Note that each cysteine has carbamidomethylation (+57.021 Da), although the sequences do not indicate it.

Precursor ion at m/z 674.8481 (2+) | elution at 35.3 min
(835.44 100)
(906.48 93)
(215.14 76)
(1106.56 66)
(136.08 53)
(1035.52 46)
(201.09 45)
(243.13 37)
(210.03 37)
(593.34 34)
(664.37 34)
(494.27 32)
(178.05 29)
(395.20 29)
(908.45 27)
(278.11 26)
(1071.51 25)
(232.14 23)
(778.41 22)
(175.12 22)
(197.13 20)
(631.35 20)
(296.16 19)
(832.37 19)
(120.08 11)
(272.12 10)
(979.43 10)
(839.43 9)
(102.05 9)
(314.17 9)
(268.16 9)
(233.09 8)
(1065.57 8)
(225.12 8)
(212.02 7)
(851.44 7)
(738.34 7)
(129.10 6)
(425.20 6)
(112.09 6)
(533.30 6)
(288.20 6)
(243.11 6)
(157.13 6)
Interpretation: ELAEAGNAVVYGR
Chance of being right: 0.99
PTMs: none
Theoretical neutral mass: 1347.6783 Da
Bond coverage: 11 of 12
Protein match: Molybdopterin-binding oxidoreductase (RAM_46890, A0A9R0P7N0)
Position in protein: 285-297
Taxon: Amycolatopsis mediterranei
Observed mass: 1347.682 Da
Stretches of unproven order: E1-L2
Peaks accounted for: 835.44: y8, 906.48: y9, 215.14: a2, 1106.56: y11, 136.08: immonium Y, 1035.52: y10, 201.09: internal AE, 243.13: b2, 593.34: y5, 664.37: y6, 494.27: y4, 395.20: y3, 232.14: y2, 778.41: y7, 175.12: y1, 296.16: b3-18, 272.12: internal AEA, 102.05: a1, 314.17: b3, 225.12: b2-18, 738.34: b8-18, 425.20: b4-18, 112.09: immonium R-17, 243.11: internal AGN

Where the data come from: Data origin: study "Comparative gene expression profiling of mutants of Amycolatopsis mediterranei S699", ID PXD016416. Organism(s): Amycolatopsis mediterranei S699. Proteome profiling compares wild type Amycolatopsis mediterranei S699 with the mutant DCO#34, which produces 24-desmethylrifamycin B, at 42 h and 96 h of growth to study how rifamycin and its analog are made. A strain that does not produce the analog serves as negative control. Recorded for this sample: material: cells. Digestion protease: trypsin. The instrument was Q Exactive.